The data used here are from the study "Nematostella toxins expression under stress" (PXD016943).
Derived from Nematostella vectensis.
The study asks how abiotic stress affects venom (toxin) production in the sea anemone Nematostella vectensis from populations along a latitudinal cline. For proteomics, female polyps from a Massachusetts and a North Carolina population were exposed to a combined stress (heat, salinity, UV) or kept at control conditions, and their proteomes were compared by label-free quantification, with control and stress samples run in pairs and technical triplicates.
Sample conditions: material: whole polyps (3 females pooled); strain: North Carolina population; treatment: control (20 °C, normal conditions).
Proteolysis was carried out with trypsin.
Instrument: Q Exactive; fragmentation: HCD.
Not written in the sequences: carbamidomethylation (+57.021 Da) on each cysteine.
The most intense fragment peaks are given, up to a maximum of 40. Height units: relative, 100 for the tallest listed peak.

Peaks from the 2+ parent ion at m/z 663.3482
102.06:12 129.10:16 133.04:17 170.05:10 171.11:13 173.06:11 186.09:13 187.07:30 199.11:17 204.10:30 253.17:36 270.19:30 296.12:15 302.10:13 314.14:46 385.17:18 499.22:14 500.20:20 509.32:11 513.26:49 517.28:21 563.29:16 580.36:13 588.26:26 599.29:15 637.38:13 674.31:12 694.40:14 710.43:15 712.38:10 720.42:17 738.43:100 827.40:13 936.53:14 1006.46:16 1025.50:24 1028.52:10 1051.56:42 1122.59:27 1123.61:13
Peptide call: LRPAAAGTPTDANA (prob. 99%)
Calculated mass: 1324.6735 Da
Intensity explained: 66%
Cleavages seen: 8 of 13
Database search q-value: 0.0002
Source protein: Ig-like domain-containing protein (NEMVEDRAFT_v1g246645, A7SPS4)
Taxon: Nematostella vectensis
Observed mass: 1324.682 Da
Residues whose order the peaks leave open: L1-R2, P3-A5, P9-T10, N13-A14
Peak labels: TP-CO internal (171.11), y2-H2O (186.09), y2-NH3 (187.07), TP internal (199.11), y2 (204.10), b2-NH3 (253.17), b2 (270.19), PTD-H2O internal (296.12), PTD internal (314.14), PTDA internal (385.17), PTDAN internal (499.22), b5 (509.32), b11-H2O^2 (517.28), b6 (580.36), y6 (588.26), b7 (637.38), a8 (710.43), b8-H2O (720.42), b8 (738.43), b10 (936.53), b11 (1051.56), b12 (1122.59)